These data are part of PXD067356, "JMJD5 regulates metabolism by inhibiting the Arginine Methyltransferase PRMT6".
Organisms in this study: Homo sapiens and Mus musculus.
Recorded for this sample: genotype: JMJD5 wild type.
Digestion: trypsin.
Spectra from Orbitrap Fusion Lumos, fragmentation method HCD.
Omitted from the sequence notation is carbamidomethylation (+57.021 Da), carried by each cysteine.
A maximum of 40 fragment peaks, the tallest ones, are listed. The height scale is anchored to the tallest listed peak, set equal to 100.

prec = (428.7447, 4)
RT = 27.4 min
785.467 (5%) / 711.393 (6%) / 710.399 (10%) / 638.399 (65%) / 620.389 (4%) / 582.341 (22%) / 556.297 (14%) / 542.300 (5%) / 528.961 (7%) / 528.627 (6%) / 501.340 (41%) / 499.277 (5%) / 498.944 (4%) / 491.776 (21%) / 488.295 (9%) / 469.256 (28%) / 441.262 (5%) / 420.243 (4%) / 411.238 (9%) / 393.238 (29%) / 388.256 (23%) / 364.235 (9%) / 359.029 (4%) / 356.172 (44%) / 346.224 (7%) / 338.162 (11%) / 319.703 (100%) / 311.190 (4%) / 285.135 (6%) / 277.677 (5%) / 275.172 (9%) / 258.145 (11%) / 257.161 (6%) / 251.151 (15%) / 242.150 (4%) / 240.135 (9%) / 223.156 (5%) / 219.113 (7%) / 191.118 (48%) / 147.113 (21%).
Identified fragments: y1 +K 147.113, y4 +NRA 488.295, b8^2+ 491.776, b9^2+ +E 556.297, b12^3+ +LNR 498.944, b12^3+ M+1 499.277
Candidate sequences: {"ARLQRLEDELNRAK": "90%"}
Theoretical neutral mass: 1710.9489 Da
Error: +0.5 ppm
Intensity explained: 11%
Cleavages seen: 5 of 13
Residues the ladder does not order: A1-D8, N11-R12
Likely co-fragmented peptide: AFHLLQK, charge 2, m/z 428.76; its peaks: b2 219.113, y2 275.172, b3 356.172, y3 388.256, b4 469.256, y4 501.340, b5 582.341, y5 638.399, b6 710.399, y6 785.467